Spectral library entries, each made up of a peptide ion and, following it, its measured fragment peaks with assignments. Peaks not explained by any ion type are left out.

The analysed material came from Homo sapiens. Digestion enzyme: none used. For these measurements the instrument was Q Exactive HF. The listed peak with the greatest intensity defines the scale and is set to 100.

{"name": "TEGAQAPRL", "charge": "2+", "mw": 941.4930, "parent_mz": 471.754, "mz": [70.066,74.061,84.045,86.097,101.071,102.055,187.071,203.103,213.086,231.098,257.124,270.108,288.119,359.157,368.228,385.255,456.292,462.748,567.322,584.351,655.388,712.409,841.458], "h": [2,12,5,5,8,2,2,74,2,33,2,3,13,3,6,20,29,3,2,24,13,100,4], "ion": ["imm(P)","a1","imm(E-H2O)","imm(L/I)","imm(Q)","imm(E)","int(EG)","a2","b2-H2O","b2","int(GAQ)","b3-H2O","b3","b4","y3-NH3","y3","y4","precursor-H2O^2","y5-NH3","y5","y6","y7","y8"]}
Match probability: 99%